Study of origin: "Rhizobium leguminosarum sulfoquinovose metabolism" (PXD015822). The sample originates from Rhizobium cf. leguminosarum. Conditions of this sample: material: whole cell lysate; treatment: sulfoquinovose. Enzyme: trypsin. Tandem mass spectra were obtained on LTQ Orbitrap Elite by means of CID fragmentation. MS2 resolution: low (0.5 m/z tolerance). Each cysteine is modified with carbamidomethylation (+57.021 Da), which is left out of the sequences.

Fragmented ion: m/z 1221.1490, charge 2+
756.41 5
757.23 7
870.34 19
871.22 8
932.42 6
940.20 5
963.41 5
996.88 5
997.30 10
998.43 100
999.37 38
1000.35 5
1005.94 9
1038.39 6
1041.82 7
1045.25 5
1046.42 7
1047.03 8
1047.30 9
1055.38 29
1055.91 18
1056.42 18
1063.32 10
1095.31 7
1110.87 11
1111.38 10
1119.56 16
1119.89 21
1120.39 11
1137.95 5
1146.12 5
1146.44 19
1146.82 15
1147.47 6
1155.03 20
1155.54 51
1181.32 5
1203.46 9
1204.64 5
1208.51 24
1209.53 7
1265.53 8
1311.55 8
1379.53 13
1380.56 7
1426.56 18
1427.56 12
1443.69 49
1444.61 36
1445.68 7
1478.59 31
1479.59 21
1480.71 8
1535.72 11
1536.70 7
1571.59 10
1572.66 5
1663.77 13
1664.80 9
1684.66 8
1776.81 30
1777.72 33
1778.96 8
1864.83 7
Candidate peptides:
1. RPDLAGFLQPLGNVGQISFVQAN 0.99
Modified residues: none; Calculated monoisotopic mass: 2440.2863 Da; Error: -1.2 ppm; Cleavages seen: 15 of 22; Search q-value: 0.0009; Residues whose order the peaks leave open: R1-F7, V20-Q21
Annotation: b7 (757.23); b8 (870.34); b8 isotope (871.22); b18++ (932.42); y9 (963.41); b9 (998.43); b9 isotope (999.37); b19++ (1005.94); b10 (1095.31); b21++ (1119.56); b22++ (1155.54); b11 (1208.51); b11 isotope (1209.53); b12 (1265.53); b13 (1379.53); b13 isotope (1380.56); y14-NH3 (1426.56); y14-NH3 isotope (1427.56); y14 (1443.69); y14 isotope (1444.61); b14 (1478.59); b14 isotope (1479.59); b15 (1535.72); b15 isotope (1536.70); y15 (1571.59); y15 isotope (1572.66); b16 (1663.77); b16 isotope (1664.80); y16 (1684.66); b17 (1776.81); b17 isotope (1777.72)